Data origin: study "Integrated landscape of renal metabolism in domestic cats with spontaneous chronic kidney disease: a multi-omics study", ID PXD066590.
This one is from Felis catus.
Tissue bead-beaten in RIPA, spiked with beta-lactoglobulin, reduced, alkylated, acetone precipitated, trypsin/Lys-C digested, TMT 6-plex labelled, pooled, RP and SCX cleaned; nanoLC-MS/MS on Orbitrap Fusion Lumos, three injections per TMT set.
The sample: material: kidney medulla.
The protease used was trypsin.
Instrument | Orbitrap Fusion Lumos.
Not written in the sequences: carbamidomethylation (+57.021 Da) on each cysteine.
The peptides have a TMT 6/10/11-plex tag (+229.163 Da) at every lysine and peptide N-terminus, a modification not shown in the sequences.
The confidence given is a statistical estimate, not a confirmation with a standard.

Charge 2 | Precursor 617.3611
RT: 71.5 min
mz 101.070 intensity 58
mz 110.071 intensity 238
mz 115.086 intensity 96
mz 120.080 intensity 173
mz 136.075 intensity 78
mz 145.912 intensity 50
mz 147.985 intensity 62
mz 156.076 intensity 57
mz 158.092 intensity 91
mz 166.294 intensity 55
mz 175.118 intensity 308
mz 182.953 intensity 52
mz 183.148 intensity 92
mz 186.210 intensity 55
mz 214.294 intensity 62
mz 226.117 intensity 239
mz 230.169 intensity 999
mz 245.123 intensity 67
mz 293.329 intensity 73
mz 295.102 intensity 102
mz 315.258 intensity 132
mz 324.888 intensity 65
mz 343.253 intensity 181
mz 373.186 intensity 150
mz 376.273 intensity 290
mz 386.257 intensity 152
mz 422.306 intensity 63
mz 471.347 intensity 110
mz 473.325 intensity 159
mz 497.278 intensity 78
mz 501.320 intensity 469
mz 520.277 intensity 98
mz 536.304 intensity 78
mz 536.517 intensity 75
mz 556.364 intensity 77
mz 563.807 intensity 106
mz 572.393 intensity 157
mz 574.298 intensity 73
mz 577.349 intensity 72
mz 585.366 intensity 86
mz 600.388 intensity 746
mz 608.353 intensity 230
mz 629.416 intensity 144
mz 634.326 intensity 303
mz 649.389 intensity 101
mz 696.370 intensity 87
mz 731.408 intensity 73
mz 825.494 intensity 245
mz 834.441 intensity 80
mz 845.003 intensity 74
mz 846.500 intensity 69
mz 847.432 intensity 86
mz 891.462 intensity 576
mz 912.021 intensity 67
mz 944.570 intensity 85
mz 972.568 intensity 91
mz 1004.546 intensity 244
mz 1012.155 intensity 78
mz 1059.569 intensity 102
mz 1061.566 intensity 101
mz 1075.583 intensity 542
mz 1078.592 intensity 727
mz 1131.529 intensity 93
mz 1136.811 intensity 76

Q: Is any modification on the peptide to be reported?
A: No, nothing to report.

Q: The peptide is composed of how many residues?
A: It contains 9 residues.

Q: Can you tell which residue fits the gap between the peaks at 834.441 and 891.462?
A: The separation is 57.021, consistent with glycine (G) at residue mass 57.021.

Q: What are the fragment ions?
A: y1 +R at 175.118, y5 at 634.326, y7 +TV at 834.441, y8 +G at 891.462, b1 +L at 343.253, b3 +GT at 501.320, b4 +V at 600.388, b6 +PQ at 825.494, b7 +F at 972.568, y1-NH3 at 158.092, y2-NH3 at 245.123, a1 at 315.258, a3 at 473.325, a4 at 572.393, a7 at 944.570, prec-H2O(2+) at 608.353, internal PQF at 373.186, immonium Q at 101.070, immonium F at 120.080, intact tag at 230.169

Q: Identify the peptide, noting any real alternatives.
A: LGTVPQFSR
Conf.: 99%

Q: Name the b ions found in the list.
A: b1, b3, b4, b6 and b7.

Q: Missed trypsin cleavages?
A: None were missed.